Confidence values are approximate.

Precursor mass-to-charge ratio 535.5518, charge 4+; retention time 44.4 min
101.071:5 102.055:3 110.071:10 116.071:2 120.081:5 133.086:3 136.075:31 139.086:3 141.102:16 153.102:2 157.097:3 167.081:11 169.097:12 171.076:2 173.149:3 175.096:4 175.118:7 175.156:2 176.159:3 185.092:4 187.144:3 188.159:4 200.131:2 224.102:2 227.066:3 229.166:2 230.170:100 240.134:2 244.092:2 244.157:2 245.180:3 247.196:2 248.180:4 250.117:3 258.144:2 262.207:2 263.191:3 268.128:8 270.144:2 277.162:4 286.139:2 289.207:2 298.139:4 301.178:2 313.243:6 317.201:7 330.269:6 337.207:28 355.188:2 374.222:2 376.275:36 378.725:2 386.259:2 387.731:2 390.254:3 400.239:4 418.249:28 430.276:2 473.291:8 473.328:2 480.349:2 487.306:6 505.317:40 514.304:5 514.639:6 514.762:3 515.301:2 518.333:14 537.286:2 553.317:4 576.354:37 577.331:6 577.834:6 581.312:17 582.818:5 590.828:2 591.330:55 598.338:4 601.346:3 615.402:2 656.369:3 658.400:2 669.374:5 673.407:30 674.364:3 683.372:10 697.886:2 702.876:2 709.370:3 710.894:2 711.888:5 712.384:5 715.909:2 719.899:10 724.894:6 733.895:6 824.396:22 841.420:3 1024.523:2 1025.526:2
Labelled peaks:
- y1+ +K(tmt), 376.28
- y2+ +E, 505.32
- y3+ +A, 576.35
- y4+ +P, 673.41
- y4++, 337.21
- y5++ +T, 387.73
- y8++ +K(tmt)PS, 658.40
- y9++ +D, 715.91
- b1+ +(tmt)-S, 317.20
- b2+ +T, 418.25
- b3+ +Y, 581.31
- b4+ +Q, 709.37
- b5+ +D, 824.40
- b6++ +K(tmt), 591.33
- b8++ +PS, 683.37
- b9++ +T, 733.90
- y2-H2O+, 487.31
- y2-H2O++, 244.16
- y5-H2O++, 378.73
- b2-H2O+, 400.24
- b6-NH3++, 582.82
- b8-H2O++, 674.36
- b9-H2O++, 724.89
- a1+, 289.21
- a2+, 390.25
- a3+, 553.32
- internal PA-CO, 141.10
- internal PS-CO, 157.10
- internal PS-H2O, 167.08
- internal PA, 169.10
- internal PS, 185.09
- internal QD, 244.09
- internal PST-H2O, 268.13
- internal TPA, 270.14
- internal PST, 286.14
- internal PAE, 298.14
- internal DK(tmt), 473.29
- internal QDK(tmt), 601.35
- Imm-Q, 101.07
- Imm-E, 102.06
- Imm-Y, 136.08
- tag ion, 230.17
Best match: (tmt)-STYQDK(tmt)PSTPAEK(tmt) - 0.99
Molecular formula: C86[13C]12H158N19[15N]3O30
Calculated monoisotopic mass: 2138.1828 Da
Bond coverage: 11 of 12
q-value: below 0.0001
Protein: Calpastatin (Cast, P51125)
Neutral mass: 2138.178 Da
Stretches of unproven order: P7-S8

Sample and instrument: The sample is from Mus musculus. Recorded for this sample: material: CD4+ T cell blasts; extract: streptavidin affinity purification; mixed: p110δ-AviTag vs control pull-down, unstimulated vs TCR-stimulated. The protease here was trypsin. The peptide ions were fragmented by HCD; the mass spectrometer was Q Exactive Plus.